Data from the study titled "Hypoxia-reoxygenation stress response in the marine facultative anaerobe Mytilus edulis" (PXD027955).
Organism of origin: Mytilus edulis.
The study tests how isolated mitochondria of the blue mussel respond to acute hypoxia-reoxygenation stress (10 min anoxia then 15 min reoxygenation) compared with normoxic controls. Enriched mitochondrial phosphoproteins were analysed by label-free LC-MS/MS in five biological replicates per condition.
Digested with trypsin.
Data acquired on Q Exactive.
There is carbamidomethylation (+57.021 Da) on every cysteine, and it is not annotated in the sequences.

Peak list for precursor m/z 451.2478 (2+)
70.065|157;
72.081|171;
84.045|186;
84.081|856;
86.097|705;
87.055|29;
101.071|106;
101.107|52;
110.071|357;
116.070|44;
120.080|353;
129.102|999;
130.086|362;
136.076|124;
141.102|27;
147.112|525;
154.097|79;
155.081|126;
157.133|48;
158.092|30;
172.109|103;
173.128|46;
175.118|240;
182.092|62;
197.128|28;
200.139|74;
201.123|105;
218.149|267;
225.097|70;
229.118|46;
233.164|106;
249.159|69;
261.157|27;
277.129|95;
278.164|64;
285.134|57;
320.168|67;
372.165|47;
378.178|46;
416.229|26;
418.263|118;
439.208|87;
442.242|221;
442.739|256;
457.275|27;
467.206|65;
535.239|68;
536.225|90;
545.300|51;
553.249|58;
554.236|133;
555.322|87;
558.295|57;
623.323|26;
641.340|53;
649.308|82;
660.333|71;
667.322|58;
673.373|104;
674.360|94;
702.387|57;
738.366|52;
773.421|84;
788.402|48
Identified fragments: y(1) = 147.112, y(2) = 218.149, y(4) = 418.263, y(5) = 555.322, y(5) 2+ = 278.164, y(6) = 702.387, y(7) = 773.421, y(1)-H2O = 129.102, y(1)-NH3 = 130.086, y(2)-H2O = 200.139, y(2)-NH3 = 201.123, b(2)-H2O = 182.092, b(4)-NH3 = 467.206, b(5)-H2O = 553.249, b(5)-NH3 = 554.236, b(5)-H2O 2+ = 277.129, b(6)-NH3 = 667.322, b(7)-NH3 = 738.366, a(1) = 101.071, a(2) = 172.109, precursor-H2O 2+ = 442.242, precursor-NH3 2+ = 442.739, internal HS = 225.097, internal FH = 285.134, internal FHS = 372.165, imm Q-NH3 = 84.045, imm K-NH3 = 84.081, imm L/I = 86.097, imm K = 101.107, imm H = 110.071, imm F = 120.080
First choice: QAFHSIAK - firm, 99%
Mass error: -0.8 ppm
Cleavages seen: 6 of 7
Protein's organism: Mytilus edulis